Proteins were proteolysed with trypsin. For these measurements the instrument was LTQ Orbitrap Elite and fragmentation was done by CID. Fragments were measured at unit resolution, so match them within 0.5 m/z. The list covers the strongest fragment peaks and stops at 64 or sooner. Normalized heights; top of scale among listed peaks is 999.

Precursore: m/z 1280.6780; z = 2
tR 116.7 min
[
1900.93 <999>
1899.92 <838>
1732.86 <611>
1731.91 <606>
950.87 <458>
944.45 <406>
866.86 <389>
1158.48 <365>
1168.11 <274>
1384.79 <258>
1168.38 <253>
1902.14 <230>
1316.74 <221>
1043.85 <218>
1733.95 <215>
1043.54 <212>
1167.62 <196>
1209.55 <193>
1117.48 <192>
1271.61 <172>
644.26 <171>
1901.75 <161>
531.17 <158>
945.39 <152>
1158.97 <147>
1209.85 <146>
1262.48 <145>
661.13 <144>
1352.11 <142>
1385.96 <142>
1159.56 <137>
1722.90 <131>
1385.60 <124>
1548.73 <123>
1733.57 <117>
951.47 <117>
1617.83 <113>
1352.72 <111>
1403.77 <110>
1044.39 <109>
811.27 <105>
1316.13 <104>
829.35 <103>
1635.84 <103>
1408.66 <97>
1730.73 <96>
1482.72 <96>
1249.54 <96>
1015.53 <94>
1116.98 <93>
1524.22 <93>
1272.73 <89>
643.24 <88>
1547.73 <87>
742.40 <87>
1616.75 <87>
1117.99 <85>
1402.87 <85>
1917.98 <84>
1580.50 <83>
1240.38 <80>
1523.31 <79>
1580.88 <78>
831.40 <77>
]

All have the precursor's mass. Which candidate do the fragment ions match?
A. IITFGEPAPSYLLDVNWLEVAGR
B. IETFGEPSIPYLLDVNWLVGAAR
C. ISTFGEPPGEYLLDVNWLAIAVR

Best fit: A
Matched b and y fragment ions: 19 for A, 1 for B and 5 for C.

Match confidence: 99%
Interpreted peaks: 1900.93 [y17 isotope], 1899.92 [y17], 1732.86 [y15 isotope], 1731.91 [y15], 950.87 [y17^2+], 944.45 [y8], 866.86 [y15^2+], 1158.48 [y10], 1384.79 [y12], 1043.54 [y9], 1167.62 [y21^2+], 644.26 [y6], 531.17 [y5], 945.39 [y8 isotope], 661.13 [b6], 1385.60 [y12 isotope], 1617.83 [y14-17], 811.27 [b8-18], 829.35 [b8], 1730.73 [b16], 1116.98 [y20^2+], 643.24 [b6-18], 1547.73 [y13], 1616.75 [b15], 1402.87 [b13]